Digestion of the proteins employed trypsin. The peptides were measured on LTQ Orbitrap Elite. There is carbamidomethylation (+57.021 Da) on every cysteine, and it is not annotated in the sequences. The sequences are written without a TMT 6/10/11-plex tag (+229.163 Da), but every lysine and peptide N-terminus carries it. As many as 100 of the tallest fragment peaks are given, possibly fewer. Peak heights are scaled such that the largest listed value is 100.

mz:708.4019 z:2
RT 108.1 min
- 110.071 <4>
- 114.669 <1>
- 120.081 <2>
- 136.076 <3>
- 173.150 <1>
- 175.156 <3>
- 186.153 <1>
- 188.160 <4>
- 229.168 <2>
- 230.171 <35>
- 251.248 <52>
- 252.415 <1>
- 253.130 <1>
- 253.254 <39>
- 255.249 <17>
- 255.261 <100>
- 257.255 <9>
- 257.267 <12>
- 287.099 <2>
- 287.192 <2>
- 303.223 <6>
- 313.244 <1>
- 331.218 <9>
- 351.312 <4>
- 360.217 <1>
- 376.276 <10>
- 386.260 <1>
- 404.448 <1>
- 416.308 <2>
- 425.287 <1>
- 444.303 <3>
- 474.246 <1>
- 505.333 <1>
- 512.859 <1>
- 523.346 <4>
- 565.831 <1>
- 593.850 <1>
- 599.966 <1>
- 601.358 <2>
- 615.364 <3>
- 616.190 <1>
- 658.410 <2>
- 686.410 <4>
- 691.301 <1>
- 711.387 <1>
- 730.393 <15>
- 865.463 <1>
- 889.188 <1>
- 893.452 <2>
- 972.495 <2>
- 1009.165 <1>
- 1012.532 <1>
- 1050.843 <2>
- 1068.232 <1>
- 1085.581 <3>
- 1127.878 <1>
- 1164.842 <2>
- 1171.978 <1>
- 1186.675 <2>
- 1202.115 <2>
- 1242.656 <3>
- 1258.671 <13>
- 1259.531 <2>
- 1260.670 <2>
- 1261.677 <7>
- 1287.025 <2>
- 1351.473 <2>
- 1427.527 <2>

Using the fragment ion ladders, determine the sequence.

Precursor m/z 708.4019, charge 2+, neutral mass 1414.789 Da.

Here is the y series, read from the C-terminus and starting from water plus a proton (19.018):
y1 376.276: +357.258 = K(+229.16)
y2 523.346: +147.070 = F
y3 686.410: +163.064 = Y
y ion 972.495: +286.085 = an open gap
y ion 1085.581: +113.086 = L/I
MH+ exceeds the last y ion by 330.22, corresponding to T with the terminal +229.16

b-ion ladder, read starting at the N-terminus, from a single proton (1.007):
b1 331.218: +330.211 = T with the terminal +229.16
b2 444.303: +113.085 = L/I
b4 615.364: +171.061 = a gap, perhaps G + N
b5 730.393: +115.029 = D
b6 893.452: +163.059 = Y
From the last b ion to the whole peptide (MH+ - H2O): 504.33 = a gap, perhaps F + K(+229.16)

These steps get as far as TL[171.061 Da]DYFK, leaving the gaps open. L = Leu or Ile.

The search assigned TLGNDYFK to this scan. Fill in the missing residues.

Gap 171.061 -> GN (171.064)
The peptide's calculated mass is 1414.786 Da.

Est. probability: 0.99
Interpreted peaks: 120.081: imm F; 136.076: imm Y; 230.171: tag ion; 303.223: a1; 331.218: b1; 376.276: y1; 416.308: a2; 444.303: b2; 505.333: y2-H2O; 523.346: y2; 615.364: b4; 686.410: y3; 730.393: b5; 865.463: a6; 893.452: b6; 972.495: y6; 1085.581: y7